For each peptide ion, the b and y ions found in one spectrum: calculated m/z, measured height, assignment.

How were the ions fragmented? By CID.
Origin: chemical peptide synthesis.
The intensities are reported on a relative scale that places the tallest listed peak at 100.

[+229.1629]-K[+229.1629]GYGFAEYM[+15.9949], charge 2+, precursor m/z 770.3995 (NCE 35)
329.117 6.0 <y2>
432.771 5.0 <b4++>
506.305 17.0 <b5++>
529.196 1.0 <y4>
541.824 27.0 <b6++>
587.428 9.0 <b1>
606.345 100.0 <b7++>
644.450 2.0 <b2>
687.877 76.0 <b8++>
733.286 1.0 <y6>
807.513 6.0 <b3>
864.534 4.0 <b4>
953.371 2.0 <y8>
1011.603 8.0 <b5>
1082.640 10.0 <b6>
1211.682 17.0 <b7>
1374.746 4.0 <b8>

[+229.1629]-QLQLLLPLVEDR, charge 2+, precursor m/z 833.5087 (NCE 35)
290.146 14.0 <y2>
358.229 38.7 <b1>
419.188 5.4 <y3>
421.243 1.1 <y7++>
471.313 31.2 <b2>
477.785 2.1 <y8++>
518.257 2.1 <y4>
534.327 2.1 <y9++>
598.356 2.1 <y10++>
599.371 55.9 <b3>
631.341 7.5 <y5>
654.898 5.4 <y11++>
712.456 73.1 <b4>
728.394 88.2 <y6>
841.478 18.3 <y7>
938.624 100.0 <b6>
954.562 47.3 <y8>
1035.676 5.4 <b7>
1067.646 43.0 <y9>
1148.760 9.7 <b8>
1195.704 36.5 <y10>
1247.829 6.5 <b9>
1308.789 41.9 <y11>
1376.871 14.0 <b10>
1491.898 35.5 <b11>

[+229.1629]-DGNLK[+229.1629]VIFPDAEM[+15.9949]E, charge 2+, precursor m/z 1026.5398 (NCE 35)
345.197 6.2 <b1>
516.262 2.1 <b3>
599.882 20.8 <b7++>
629.346 2.1 <b4>
673.416 31.2 <b8++>
707.255 29.2 <y6>
721.942 2.1 <b9++>
779.456 100.0 <b10++>
814.974 14.6 <b11++>
854.324 25.0 <y7>
879.496 43.8 <b12++>
953.013 12.5 <b13++>
967.408 4.2 <y8>
986.604 14.6 <b5>
1085.672 25.0 <b6>
1198.756 56.2 <b7>
1345.824 62.5 <b8>
1423.734 2.1 <y10>
1557.904 4.2 <b10>
1707.882 6.2 <y13>

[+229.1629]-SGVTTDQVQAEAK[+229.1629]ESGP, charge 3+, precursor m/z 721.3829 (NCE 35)
260.124 3.0 <y3>
389.167 7.0 <y4>
473.292 9.0 <b3>
509.274 26.0 <y8++>
573.304 17.0 <y9++>
574.340 12.0 <b4>
622.838 4.0 <y10++>
675.387 7.0 <b5>
686.867 5.0 <y11++>
744.381 1.0 <y12++>
746.425 14.0 <y5>
790.414 3.0 <b6>
794.904 2.0 <y13++>
817.462 11.0 <y6>
845.428 4.0 <y14++>
887.491 89.0 <b13++>
918.473 14.0 <b7>
923.473 1.0 <y16++>
946.504 9.0 <y7>
952.012 73.0 <b14++>
995.528 100.0 <b15++>
1017.541 21.0 <y8>
1024.039 72.0 <b16++>
1145.600 11.0 <y9>
1216.637 2.0 <b10>

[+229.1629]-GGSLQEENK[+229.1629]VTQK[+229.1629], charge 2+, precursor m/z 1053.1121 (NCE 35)
344.213 3.4 <b2>
376.276 43.1 <y1>
431.245 19.0 <b3>
504.334 32.8 <y2>
544.329 15.5 <b4>
588.379 29.3 <y6++>
605.382 60.4 <y3>
652.901 31.0 <y7++>
672.388 46.6 <b5>
701.391 31.0 <b9++>
704.450 37.9 <y4>
717.422 12.1 <y8++>
750.925 25.9 <b10++>
781.451 12.1 <y9++>
801.430 100.0 <b6>
837.993 10.3 <y10++>
865.478 68.9 <b12++>
881.509 41.4 <y11++>
910.020 48.3 <y12++>
930.473 81.1 <b7>
1044.516 63.8 <b8>
1061.708 34.5 <y5>
1175.751 67.2 <y6>
1304.794 67.2 <y7>
1401.774 55.2 <b9>
1433.836 48.3 <y8>
1500.842 68.9 <b10>
1561.895 8.6 <y9>
1601.890 24.1 <b11>
1674.979 6.9 <y10>
1729.948 31.0 <b12>
1762.011 3.4 <y11>
1819.033 6.9 <y12>

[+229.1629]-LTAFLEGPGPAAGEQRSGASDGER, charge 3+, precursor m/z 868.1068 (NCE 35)
343.254 5.0 <b1>
361.183 27.0 <y3>
444.302 3.0 <b2>
515.339 5.0 <b3>
531.750 8.0 <y10++>
563.242 1.0 <y5>
634.279 3.0 <y6>
660.300 2.0 <y13++>
662.407 11.0 <b4>
691.301 3.0 <y7>
744.345 1.0 <y15++>
772.856 2.0 <y16++>
775.492 10.0 <b5>
778.333 5.0 <y8>
821.382 8.0 <y17++>
849.893 62.0 <y18++>
904.534 29.0 <b6>
912.994 4.0 <b16++>
914.414 5.0 <y19++>
956.510 3.0 <b17++>
961.556 10.0 <b7>
970.956 7.0 <y20++>
985.021 2.0 <b18++>
1020.539 3.0 <b19++>
1044.491 12.0 <y21++>
1062.492 1.0 <y10>
1064.055 1.0 <b20++>
1080.009 5.0 <y22++>
1115.630 4.0 <b9>
1121.569 100.0 <b21++>
1130.533 25.0 <y23++>
1150.079 1.0 <b22++>
1214.601 10.0 <b23++>
1283.720 1.0 <b11>
1354.757 2.0 <b12>
1540.821 4.0 <b14>

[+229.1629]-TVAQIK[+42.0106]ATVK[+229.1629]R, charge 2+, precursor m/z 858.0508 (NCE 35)
331.218 41.0 <b1>
402.269 14.0 <y5++>
430.286 50.0 <b2>
456.789 4.0 <b6++>
487.321 3.0 <y6++>
501.323 48.0 <b3>
532.377 19.0 <y2>
542.832 2.0 <b8++>
543.863 8.0 <y7++>
607.893 4.0 <y8++>
629.382 100.0 <b4>
631.445 19.0 <y3>
643.411 13.0 <y9++>
692.945 24.0 <y10++>
732.493 39.0 <y4>
742.466 62.0 <b5>
770.995 56.0 <b10++>
803.530 62.0 <y5>
912.572 58.0 <b6>
973.636 99.0 <y6>
983.609 33.0 <b7>
1084.656 19.0 <b8>
1086.720 59.0 <y7>
1183.725 5.0 <b9>
1214.778 52.0 <y8>
1285.815 79.0 <y9>
1384.884 40.0 <y10>
1540.983 49.0 <b10>